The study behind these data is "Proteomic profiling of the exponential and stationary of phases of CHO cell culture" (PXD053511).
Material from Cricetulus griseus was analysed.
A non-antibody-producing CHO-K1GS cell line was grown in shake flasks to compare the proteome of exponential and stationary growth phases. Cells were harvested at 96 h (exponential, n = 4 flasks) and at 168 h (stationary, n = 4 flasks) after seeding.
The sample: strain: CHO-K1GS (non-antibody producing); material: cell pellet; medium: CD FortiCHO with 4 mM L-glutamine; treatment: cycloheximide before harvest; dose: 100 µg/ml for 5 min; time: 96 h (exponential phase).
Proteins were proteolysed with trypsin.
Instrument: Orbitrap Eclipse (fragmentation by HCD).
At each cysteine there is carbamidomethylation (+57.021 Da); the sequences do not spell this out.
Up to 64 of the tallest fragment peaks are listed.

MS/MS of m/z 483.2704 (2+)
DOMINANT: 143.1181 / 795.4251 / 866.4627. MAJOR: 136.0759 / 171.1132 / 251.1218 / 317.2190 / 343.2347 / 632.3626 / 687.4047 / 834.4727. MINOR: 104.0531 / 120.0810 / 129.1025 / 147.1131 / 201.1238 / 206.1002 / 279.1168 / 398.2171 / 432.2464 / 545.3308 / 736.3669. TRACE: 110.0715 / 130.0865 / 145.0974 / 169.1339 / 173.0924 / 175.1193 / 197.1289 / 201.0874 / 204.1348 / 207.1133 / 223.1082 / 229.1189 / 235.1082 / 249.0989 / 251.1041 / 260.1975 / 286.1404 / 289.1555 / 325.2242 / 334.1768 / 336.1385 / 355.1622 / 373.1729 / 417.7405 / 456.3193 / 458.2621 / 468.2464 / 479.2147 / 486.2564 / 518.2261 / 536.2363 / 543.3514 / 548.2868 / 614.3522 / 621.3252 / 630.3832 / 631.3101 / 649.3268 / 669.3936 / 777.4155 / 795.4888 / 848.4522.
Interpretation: VAYSLDGLK
Estimated confidence: 99%
Mods: none
Elemental formula: C44H72N10O14
Explained intensity: 66%
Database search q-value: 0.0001
Precursor neutral mass: 964.526 Da
Stretches of unproven order: none
Peak annotations:
- y1-H2O, 129.1025
- y1-NH3, 130.0865
- imm. Y, 136.0759
- a2, 143.1181
- y1, 147.1131
- b2, 171.1132
- SL internal, 201.1238
- AY-CO internal, 207.1133
- YS-CO internal, 223.1082
- LD internal, 229.1189
- AY internal, 235.1082
- YS internal, 251.1041
- y2, 260.1975
- LDG internal, 286.1404
- y3, 317.2190
- b3, 334.1768
- SLDG internal, 373.1729
- y7²⁺, 398.2171
- y4, 432.2464
- YSLD internal, 479.2147
- y5, 545.3308
- y6-H2O, 614.3522
- a6, 621.3252
- b6-H2O, 631.3101
- y6, 632.3626
- b6, 649.3268
- y7-H2O, 777.4155
- y7, 795.4251
- y8-H2O, 848.4522
- y8, 866.4627
Apparently also in the isolation window: MFGSSLPVK (2+, m/z 483.26): b2 279.1168, b3 336.1385, y3 343.2347, y4 456.3193, y5 543.3514, y6 630.3832, y7 687.4047, y8 834.4727